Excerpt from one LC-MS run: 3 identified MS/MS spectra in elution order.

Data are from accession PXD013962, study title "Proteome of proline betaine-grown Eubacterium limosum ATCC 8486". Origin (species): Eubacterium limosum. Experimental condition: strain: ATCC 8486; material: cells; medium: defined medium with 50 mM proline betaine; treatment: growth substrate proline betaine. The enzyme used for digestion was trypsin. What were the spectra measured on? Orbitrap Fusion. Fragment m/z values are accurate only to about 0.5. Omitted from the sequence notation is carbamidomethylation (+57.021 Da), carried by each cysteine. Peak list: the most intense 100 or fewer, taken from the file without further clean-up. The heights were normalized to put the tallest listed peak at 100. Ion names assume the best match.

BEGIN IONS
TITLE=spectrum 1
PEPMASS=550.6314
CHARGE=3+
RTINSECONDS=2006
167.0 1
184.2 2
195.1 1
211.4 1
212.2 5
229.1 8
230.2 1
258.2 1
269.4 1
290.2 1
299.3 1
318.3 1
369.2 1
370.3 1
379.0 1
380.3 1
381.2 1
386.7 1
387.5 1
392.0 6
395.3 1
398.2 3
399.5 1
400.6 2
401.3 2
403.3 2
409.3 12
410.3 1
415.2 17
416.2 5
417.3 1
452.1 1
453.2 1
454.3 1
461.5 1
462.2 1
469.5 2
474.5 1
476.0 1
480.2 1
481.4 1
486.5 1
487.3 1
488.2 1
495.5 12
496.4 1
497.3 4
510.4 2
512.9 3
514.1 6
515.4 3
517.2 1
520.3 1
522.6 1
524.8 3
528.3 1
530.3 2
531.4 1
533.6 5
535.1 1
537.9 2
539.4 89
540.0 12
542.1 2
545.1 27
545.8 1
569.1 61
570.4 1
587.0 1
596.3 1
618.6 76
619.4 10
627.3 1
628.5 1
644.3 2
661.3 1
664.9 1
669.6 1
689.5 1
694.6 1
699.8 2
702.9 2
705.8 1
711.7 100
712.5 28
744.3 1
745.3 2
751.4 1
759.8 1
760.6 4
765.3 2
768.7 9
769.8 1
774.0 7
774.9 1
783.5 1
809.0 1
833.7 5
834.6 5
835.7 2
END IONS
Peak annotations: b2-NH3 at 212.2, b2 at 229.1, b3-NH3 at 398.2, b6++ at 409.3, b3 at 415.2, b3 isotope at 416.2, y8++ at 495.5, b4-NH3 at 497.3, y12+++ at 512.9, b4 at 514.1, y9++ at 569.1, y10++ at 618.6, y11++ at 711.7, y12++ at 768.7, y7 at 833.7
Shortlist: {"NNWVFRPFETLVK": 0.99}

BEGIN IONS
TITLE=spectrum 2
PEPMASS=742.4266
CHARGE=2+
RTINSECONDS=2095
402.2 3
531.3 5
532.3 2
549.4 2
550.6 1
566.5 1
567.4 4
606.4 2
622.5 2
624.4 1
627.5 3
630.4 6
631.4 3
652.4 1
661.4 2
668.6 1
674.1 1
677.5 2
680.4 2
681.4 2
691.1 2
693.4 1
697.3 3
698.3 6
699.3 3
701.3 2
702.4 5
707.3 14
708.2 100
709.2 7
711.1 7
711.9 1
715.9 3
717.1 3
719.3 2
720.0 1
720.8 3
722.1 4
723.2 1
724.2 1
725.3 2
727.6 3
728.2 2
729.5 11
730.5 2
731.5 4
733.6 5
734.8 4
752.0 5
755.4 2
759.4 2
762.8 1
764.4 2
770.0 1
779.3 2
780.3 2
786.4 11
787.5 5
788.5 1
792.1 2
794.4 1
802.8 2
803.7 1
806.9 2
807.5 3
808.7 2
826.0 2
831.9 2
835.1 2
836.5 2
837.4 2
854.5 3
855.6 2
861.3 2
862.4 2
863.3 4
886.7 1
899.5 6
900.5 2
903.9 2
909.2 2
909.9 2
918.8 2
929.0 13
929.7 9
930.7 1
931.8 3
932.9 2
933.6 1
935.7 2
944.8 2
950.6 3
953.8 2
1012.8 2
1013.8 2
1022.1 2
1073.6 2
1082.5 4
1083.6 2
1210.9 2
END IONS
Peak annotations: y4 at 402.2, y5 at 531.3, y5 isotope at 532.3, b5-H2O at 567.4, y6 at 630.4, b6-H2O at 680.4, b6 at 698.3, b6 isotope at 699.3, y7 at 729.5, y7 isotope at 730.5, y8 at 786.4, y8 isotope at 787.5, b8-H2O at 836.5, b8-NH3 at 837.4, b8 at 854.5, b8 isotope at 855.6, y9 at 899.5, y9 isotope at 900.5, b10 at 1082.5, b10 isotope at 1083.6
Shortlist: {"ETIQILGVVEGAVR": 0.99}

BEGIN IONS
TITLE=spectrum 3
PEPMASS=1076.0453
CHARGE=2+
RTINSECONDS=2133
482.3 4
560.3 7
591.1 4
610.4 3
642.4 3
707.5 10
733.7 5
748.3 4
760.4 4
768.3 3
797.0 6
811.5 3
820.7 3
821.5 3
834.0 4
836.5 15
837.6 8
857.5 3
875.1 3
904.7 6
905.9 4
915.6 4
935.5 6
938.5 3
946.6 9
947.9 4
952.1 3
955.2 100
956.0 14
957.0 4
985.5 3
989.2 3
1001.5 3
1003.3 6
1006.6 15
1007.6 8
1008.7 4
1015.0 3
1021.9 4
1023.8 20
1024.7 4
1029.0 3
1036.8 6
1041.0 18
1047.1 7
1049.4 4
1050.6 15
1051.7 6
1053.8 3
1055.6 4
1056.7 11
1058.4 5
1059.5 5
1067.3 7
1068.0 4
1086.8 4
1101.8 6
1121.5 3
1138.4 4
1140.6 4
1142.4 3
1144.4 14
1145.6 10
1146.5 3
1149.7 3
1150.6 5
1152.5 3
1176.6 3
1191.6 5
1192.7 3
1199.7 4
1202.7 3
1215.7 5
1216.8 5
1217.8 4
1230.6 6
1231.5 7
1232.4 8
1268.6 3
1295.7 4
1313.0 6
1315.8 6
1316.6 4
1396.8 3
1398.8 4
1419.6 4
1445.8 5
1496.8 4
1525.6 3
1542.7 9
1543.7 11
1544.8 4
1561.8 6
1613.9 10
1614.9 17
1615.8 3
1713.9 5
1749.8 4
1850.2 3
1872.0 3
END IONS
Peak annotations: y6 at 560.3, y7 at 707.5, a8 at 811.5, b8-H2O at 821.5, y8 at 836.5, y8 isotope at 837.6, y9 at 935.5, y18++ at 955.2, y10 at 1050.6, y10 isotope at 1051.7, y11 at 1149.7, y12-NH3 at 1295.7, b12 at 1315.8, b12 isotope at 1316.6, y14 at 1542.7, y14 isotope at 1543.7, y15 at 1613.9, b16 at 1749.8
Shortlist: {"EIPVVADDYVDVEFGTGVVK": 0.99}